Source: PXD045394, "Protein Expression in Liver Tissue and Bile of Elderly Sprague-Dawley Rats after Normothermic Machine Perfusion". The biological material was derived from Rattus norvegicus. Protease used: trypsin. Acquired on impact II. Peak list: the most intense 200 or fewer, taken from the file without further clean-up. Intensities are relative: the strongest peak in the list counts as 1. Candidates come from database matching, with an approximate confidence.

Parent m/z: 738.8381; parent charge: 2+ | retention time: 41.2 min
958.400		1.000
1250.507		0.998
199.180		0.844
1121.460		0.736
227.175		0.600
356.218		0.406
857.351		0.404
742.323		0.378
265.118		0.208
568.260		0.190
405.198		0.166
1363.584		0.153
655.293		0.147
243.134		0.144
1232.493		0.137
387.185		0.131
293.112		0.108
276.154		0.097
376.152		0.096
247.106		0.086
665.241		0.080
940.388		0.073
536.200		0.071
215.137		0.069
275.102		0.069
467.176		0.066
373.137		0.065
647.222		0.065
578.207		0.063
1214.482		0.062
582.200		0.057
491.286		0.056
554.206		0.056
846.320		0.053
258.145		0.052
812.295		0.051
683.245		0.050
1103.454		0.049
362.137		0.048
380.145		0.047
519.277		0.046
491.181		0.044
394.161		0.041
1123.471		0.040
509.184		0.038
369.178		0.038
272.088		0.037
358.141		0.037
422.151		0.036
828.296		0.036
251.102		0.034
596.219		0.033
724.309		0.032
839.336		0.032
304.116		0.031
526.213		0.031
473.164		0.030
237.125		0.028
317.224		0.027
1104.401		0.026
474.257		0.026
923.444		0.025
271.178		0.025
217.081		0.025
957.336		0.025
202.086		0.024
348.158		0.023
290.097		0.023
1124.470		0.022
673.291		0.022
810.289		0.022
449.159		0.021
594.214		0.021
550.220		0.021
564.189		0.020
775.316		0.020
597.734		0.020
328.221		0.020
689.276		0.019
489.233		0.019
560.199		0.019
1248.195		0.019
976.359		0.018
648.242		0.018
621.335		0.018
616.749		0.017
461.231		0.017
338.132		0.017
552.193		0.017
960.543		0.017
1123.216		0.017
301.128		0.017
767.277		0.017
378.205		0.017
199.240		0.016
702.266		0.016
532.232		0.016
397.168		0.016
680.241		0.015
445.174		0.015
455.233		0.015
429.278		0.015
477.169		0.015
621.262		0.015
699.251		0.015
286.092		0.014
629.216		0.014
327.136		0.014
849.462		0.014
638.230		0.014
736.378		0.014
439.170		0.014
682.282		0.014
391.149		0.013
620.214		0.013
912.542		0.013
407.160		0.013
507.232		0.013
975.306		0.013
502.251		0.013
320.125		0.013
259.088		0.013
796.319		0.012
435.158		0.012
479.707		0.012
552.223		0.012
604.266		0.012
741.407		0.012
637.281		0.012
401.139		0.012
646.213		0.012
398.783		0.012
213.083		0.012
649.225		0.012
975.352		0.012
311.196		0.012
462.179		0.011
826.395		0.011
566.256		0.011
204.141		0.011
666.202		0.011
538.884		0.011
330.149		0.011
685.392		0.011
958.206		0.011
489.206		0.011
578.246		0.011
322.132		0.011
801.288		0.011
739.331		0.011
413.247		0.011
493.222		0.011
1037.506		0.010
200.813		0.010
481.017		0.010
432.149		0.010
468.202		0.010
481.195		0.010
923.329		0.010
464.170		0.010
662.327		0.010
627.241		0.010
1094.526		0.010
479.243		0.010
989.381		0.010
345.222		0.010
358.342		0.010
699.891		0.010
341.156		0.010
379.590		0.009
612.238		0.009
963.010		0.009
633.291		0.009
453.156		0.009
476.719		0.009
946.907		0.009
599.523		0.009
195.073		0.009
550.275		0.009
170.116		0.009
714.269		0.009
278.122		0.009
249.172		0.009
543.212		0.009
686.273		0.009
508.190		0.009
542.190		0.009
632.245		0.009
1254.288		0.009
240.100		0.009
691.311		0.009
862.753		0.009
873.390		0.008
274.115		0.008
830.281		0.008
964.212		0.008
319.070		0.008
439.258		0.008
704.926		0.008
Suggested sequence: LLEYTDSSYEEK [very strong, 99%]
Molecular formula: C65H97N13O26; Calculated monoisotopic mass: 1475.6668 Da; Precursor mass error: -3.5 ppm; Explained intensity: 74%; Cleavage: one end was not made by the enzyme
What each peak is:
  276.154 y2
  405.198 y3
  568.260 y4
  655.293 y5
  742.323 y6
  857.351 y7
  958.400 y8
  479.707 y8 2+
  1121.460 y9
  1250.507 y10
  1363.584 y11
  227.175 b2
  356.218 b3
  519.277 b4
  258.145 y2-H2O
  387.185 y3-H2O
  637.281 y5-H2O
  724.309 y6-H2O
  839.336 y7-H2O
  940.388 y8-H2O
  1103.454 y9-H2O
  1232.493 y10-H2O
  616.749 y10-H2O 2+
  673.291 y11-H2O 2+
  199.180 a2
  328.221 a3
  491.286 a4
  215.137 LE-CO internal
  217.081 TD internal
  237.125 YT-CO internal
  243.134 LE internal
  247.106 YT-H2O internal
  251.102 SY internal
  265.118 YT internal
  272.088 DSS-H2O internal
  275.102 EY-H2O internal
  290.097 DSS internal
  293.112 EY internal
  320.125 SSY-H2O internal
  338.132 SSY internal
  362.137 YTD-H2O internal
  376.152 EYT-H2O internal
  380.145 YTD internal
  394.161 EYT internal
  467.176 YTDS internal
  509.184 EYTD internal